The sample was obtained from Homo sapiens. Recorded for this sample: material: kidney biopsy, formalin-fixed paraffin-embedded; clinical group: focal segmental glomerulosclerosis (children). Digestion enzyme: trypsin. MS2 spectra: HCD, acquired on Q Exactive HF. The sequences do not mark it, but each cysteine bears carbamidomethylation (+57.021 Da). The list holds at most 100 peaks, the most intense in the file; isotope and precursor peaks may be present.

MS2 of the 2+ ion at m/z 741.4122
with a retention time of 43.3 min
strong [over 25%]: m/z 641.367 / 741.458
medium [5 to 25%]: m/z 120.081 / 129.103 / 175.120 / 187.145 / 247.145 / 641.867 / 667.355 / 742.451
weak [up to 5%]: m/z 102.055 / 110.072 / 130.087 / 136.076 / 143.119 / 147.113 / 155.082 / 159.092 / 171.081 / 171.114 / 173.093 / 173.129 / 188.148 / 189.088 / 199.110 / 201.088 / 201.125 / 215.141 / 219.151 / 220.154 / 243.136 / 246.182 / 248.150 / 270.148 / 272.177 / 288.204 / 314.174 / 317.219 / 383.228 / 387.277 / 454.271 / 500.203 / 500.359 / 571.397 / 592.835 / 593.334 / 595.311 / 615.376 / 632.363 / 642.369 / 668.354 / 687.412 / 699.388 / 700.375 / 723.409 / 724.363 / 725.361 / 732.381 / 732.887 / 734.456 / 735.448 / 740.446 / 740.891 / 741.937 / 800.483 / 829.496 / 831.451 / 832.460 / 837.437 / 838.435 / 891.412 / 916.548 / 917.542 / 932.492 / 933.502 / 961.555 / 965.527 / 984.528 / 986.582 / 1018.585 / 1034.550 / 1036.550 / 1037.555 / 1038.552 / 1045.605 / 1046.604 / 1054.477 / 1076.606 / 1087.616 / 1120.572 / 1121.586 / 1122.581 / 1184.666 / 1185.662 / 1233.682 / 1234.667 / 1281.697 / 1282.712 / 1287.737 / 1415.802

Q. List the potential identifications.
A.
1) AEPPTWLELQAVK (high)

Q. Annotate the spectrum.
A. 102.06 -> imm. E; 129.10 -> y1-H2O; 130.09 -> y1-NH3; 147.11 -> y1; 159.09 -> imm. W; 173.09 -> a2; 201.09 -> b2; 246.18 -> y2; 270.15 -> a3; 317.22 -> y3; 592.84 -> y10^2+; 593.33 -> y10^2+ isotope; 632.36 -> y11-H2O^2+; 641.37 -> y11^2+; 641.87 -> y11^2+ isotope; 642.37 -> y11^2+ 2nd isotope; 687.41 -> y6; 724.36 -> internal-PPTWLE; 725.36 -> internal-PPTWLE isotope; 800.48 -> y7; 986.58 -> y8; 1087.62 -> y9; 1184.67 -> y10; 1185.66 -> y10 isotope; 1281.70 -> y11; 1282.71 -> y11 isotope

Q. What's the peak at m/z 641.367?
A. Assignment for m/z 641.367: y11^2+, i.e. the last 11 residues (PPTWLELQAVK), charge 2+.